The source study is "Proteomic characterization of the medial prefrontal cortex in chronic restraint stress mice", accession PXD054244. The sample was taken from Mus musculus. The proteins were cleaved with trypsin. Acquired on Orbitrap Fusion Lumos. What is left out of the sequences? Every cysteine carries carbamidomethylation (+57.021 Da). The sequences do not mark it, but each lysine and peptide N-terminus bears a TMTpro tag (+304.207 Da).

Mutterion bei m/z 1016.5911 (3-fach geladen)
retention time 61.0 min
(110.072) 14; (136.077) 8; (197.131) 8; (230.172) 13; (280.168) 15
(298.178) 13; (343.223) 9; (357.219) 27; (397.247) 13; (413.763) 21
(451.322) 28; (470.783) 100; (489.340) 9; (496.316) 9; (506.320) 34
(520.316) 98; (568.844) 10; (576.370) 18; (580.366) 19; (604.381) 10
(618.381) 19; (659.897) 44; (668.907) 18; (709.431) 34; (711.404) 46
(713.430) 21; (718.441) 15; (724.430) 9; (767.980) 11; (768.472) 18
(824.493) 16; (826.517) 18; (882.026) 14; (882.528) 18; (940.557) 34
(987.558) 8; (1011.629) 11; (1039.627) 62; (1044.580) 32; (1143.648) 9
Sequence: ALSHLNVPVTVVLDAAVGYIMEK
Conf.: 99%
Could also be: n/a
Mods: only the fixed ones
Formula: C127[13C]14H233N29[15N]4O38S
Monoisotopic mass: 3046.7386 Da
Precursor error: +4.2 ppm
Matched intensity: 90%
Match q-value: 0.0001
Source protein: Translation initiation factor eIF2B subunit alpha (Eif2b1, Q99LC8)
Residues whose order the peaks leave open: A1-L2, L13-D14
Labelled peaks: imm(H) (110.072); imm(Y) (136.077); int(VP) (197.131); int(PVT-H2O) (280.168); int(PVT) (298.178); b4++ (357.219); int(VPVT) (397.247); b5++ (413.763); y1 (451.322); b6++ (470.783); b2 (489.340); int(PVTVV) (496.316); b7++ (520.316); b8++ (568.844); b3 (576.370); y2 (580.366); b9++ (618.381); b10-H2O++ (659.897); b10++ (668.907); b11-H2O++ (709.431); y3 (711.404); b4 (713.430); b11++ (718.441); b12++ (767.980); y4 (824.493); b5 (826.517); b14++ (882.026); b14++ 13C (882.528); b6 (940.557); y5 (987.558); a7 (1011.629); b7 (1039.627); y6 (1044.580); y7 (1143.648)